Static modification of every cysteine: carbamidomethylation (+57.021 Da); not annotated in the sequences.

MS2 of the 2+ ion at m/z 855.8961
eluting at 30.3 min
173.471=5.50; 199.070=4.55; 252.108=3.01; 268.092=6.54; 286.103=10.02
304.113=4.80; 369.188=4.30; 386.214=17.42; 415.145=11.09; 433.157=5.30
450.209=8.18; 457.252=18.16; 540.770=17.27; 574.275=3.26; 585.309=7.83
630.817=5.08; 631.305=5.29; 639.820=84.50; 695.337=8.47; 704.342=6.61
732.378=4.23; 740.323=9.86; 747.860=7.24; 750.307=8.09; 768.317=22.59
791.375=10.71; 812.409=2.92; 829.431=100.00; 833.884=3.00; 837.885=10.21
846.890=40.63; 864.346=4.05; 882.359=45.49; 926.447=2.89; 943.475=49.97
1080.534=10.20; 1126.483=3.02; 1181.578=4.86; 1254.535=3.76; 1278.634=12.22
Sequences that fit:
#1 [Acetyl]-SSSEPTHNPFQAPNR	0.99
Formula: C72H107N23O26
Calculated monoisotopic mass: 1709.7758 Da
Error: +1.1 ppm
Explained intensity: 95%
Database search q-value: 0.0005
Protein: Reticulon-like protein (rtn1, B6JZ25)
Residues: 2-16
Neutral mass: 1709.778 Da
Order not fixed by the main ion series: P13-R15
Peak labels:
386.214	y3
457.252	y4
585.309	y5
732.378	y6
829.431	y7
943.475	y8
1080.534	y9
540.770	y9^2+
1181.578	y10
1278.634	y11
639.820	y11^2+
704.342	y12^2+
747.860	y13^2+
791.375	y14^2+
304.113	b3
433.157	b4
768.317	b7
882.359	b8
1126.483	b10
1254.535	b11
369.188	y3-NH3
812.409	y7-NH3
926.447	y8-NH3
630.817	y11-H2O^2+
631.305	y11-NH3^2+
695.337	y12-H2O^2+
199.070	b2-H2O
286.103	b3-H2O
415.145	b4-H2O
750.307	b7-H2O
864.346	b8-H2O
740.323	a7
846.890	precursor-H2O^2+
252.108	HN internal
450.209	PTHN internal

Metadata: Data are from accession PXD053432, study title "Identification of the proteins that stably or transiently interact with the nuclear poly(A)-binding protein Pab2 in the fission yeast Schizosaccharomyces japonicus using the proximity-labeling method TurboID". The sample analysed here came from Schizosaccharomyces japonicus. Conditions of this sample: material: vegetative cells; genotype: parental strain (untagged); treatment: no bait (parental control); extract: streptavidin enrichment of biotinylated proteins. Cleavage enzyme: trypsin. Note that the data were acquired on Orbitrap Fusion with HCD fragmentation.